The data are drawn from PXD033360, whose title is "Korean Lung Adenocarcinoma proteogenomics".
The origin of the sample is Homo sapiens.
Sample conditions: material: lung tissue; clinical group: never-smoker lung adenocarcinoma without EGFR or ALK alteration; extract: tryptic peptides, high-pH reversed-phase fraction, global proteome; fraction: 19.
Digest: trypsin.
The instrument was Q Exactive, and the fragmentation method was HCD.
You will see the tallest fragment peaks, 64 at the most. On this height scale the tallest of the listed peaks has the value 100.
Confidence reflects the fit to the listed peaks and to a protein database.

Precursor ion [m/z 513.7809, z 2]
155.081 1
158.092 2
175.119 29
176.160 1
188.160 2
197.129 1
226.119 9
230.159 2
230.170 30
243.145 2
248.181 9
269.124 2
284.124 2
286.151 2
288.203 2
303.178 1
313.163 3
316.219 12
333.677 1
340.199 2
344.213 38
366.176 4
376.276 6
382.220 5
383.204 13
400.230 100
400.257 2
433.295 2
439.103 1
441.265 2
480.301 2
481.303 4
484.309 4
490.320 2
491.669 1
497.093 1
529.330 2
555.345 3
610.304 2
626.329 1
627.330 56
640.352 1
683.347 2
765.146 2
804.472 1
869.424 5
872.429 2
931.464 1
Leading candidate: [+229.1629]-NPADPQR, 95%
PTMs: a TMT 6/10/11-plex tag on the N-terminus | Elemental formula: C40[13C]4H72N13[15N]O14 | Monoisotopic mass: 1025.5457 Da | Cleavages seen: 5 of 6 | Taxon: Homo sapiens
Assigned peaks:
y(1)+ +R: 175.12
y(2)+ +Q: 303.18
y(3)+ +P: 400.23
y(6)+ +PAD: 683.35
b(1)+ +[+229.1629]-N: 344.21
b(2)+ +P: 441.27
b(4)+ +AD: 627.33
y(1)-NH3+: 158.09
y(2)-NH3+: 286.15
y(3)-H2O+: 382.22
y(3)-NH3+: 383.20
b(4)-NH3+: 610.30
a(1)+: 316.22
a(3)+: 484.31
internal PQ: 226.12
internal PAD: 284.12
cleaved tag: 230.17